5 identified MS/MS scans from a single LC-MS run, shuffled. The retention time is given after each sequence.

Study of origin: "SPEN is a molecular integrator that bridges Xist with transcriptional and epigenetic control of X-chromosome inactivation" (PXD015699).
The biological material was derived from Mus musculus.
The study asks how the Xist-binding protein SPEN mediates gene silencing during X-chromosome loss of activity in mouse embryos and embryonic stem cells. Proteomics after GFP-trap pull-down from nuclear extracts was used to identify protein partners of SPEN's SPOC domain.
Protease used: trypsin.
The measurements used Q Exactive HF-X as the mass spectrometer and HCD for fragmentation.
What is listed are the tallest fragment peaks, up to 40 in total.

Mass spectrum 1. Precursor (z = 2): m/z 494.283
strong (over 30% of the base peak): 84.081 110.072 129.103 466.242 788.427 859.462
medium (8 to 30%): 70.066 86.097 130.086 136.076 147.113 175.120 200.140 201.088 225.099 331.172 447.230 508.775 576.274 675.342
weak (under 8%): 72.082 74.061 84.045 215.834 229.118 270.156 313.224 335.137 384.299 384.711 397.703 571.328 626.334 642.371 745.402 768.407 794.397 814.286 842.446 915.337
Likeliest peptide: KALVEGQSR, 0.99
Peak identities: y1 = 175.120 | y4 = 447.230 | y5 = 576.274 | y6 = 675.342 | y7 = 788.427 | y8 = 859.462 | b2 = 200.140 | b3 = 313.224 | immonium V = 72.082 | immonium E-H2O = 84.045 | immonium K-NH3 = 84.081 | immonium L/I = 86.097
Eluted at 18.0 min

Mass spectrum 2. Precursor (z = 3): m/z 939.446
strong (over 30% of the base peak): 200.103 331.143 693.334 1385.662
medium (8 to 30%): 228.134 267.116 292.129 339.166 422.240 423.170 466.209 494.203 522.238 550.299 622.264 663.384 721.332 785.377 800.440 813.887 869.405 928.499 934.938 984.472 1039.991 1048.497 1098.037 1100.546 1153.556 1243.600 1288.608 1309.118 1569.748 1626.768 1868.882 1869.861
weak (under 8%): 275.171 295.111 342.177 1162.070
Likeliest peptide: AQMYQVQVNQGPSPGMGDQHLQFQK, 0.99
Peak identities: y2 = 275.171 | y3 = 422.240 | y4 = 550.299 | y5 = 663.384 | y6 = 800.440 | y7 = 928.499 | y9 = 1100.546 | y11 = 1288.608 | y12 = 1385.662 | y12 2+ = 693.334 | y14 = 1569.748 | y14 2+ = 785.377 | y15 = 1626.768 | y15 2+ = 813.887 | y17 = 1868.882 | y17 2+ = 934.938 | y18 2+ = 984.472 | y19 2+ = 1048.497 | y20 2+ = 1098.037 | y21 2+ = 1162.070 | y22 2+ = 1243.600 | y23 2+ = 1309.118 | b2 = 200.103 | b3 = 331.143 | b4 = 494.203 | b5 = 622.264 | b6 = 721.332 | y16-NH3 2+ = 869.405 | y19-NH3 2+ = 1039.991 | y21-NH3 2+ = 1153.556 | a4 = 466.209 | int. QV = 228.134 | int. MY-CO = 267.116 | int. YQ = 292.129 | int. MY = 295.111 | int. GPSP = 339.166 | int. QVN = 342.177 | int. QMY = 423.170 | int. MYQV = 522.238
Eluted at 56.2 min

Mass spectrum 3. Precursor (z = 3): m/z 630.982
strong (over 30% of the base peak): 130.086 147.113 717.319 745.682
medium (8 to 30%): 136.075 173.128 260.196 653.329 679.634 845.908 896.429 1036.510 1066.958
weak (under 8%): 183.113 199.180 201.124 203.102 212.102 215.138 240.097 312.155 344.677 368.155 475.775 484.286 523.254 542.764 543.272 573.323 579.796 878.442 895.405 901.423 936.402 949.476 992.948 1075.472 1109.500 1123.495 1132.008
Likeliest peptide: VTEQQFIELDDNRQR, 0.99
Peak identities: y4 = 573.323 | y5 2+ = 344.677 | y8 2+ = 523.254 | y9 2+ = 579.796 | y10 2+ = 653.329 | y13 2+ = 845.908 | y14 2+ = 896.429 | b2 = 201.124 | b2-H2O = 183.113 | b3-H2O = 312.155 | a2 = 173.128
Eluted at 47.3 min

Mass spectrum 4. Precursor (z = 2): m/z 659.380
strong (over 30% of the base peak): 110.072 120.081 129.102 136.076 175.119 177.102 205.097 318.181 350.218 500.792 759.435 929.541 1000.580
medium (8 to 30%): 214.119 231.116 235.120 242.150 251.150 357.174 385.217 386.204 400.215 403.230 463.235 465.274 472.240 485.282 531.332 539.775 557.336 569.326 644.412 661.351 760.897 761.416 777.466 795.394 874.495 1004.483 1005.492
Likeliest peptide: GFIAGIDLKQQK, 0.99
Peak identities: y3 = 403.230 | y5 = 644.412 | y6 = 759.435 | y8 = 929.541 | y8 2+ = 465.274 | y9 = 1000.580 | y9 2+ = 500.792 | y10 2+ = 557.336 | b2 = 205.097 | b3 = 318.181 | y1-H2O = 129.102 | y3-H2O = 385.217 | y3-NH3 = 386.204 | a2 = 177.102 | int. IAG = 242.150 | int. AGID = 357.174 | immonium F = 120.081
Eluted at 48.3 min

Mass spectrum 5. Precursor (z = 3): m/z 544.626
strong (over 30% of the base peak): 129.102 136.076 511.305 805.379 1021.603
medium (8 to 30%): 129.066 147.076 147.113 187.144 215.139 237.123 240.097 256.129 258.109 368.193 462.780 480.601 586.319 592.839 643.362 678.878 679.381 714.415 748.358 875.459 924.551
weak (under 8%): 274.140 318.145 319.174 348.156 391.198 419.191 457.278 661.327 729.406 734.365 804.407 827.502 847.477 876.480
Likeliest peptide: SSTATYPPIKEGGPVK, 0.99
Peak identities: y1 = 147.113 | y5 = 457.278 | y6 = 586.319 | y7 = 714.415 | y8 = 827.502 | y9 = 924.551 | y9 2+ = 462.780 | y10 = 1021.603 | y10 2+ = 511.305 | y11 2+ = 592.839 | y12 2+ = 643.362 | y13 2+ = 678.878 | y14 2+ = 729.406 | b8 = 805.379 | y1-H2O = 129.102 | b3-H2O = 258.109 | a2 = 147.076 | int. TAT-H2O = 256.129 | int. TAT = 274.140 | immonium Y = 136.076 | y13 2+ isotope = 679.381
Eluted at 34.0 min